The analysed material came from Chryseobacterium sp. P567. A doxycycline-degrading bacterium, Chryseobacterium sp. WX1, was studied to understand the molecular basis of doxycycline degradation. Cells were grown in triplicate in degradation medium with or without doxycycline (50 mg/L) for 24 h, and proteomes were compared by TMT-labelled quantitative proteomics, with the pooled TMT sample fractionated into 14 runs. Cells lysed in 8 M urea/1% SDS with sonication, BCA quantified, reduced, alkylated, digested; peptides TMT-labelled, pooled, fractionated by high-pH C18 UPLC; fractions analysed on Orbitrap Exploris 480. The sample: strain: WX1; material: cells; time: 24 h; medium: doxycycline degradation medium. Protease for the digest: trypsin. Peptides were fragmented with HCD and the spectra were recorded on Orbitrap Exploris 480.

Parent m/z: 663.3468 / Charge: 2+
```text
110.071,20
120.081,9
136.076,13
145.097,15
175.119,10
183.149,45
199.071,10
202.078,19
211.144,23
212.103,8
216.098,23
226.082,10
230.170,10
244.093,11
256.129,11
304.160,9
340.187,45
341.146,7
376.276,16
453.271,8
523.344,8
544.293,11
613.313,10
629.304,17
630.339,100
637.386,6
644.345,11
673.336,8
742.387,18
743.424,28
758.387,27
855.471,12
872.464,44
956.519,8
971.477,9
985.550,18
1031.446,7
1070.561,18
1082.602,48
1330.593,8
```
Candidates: {"NEPIEIPIGMGR": "high, 99%"}
Error: -1.4 ppm
Backbone bonds with an ion: 6 of 11
Explained peaks: [(175.119, "y1"), (183.149, "int. PI-CO"), (211.144, "int. PI"), (216.098, "a2"), (226.082, "b2-H2O"), (244.093, "b2"), (340.187, "int. EPI"), (341.146, "b3"), (453.271, "int. PIEI"), (613.313, "y6-NH3"), (630.339, "y6"), (743.424, "y7"), (872.464, "y8"), (985.550, "y9"), (1082.602, "y10")]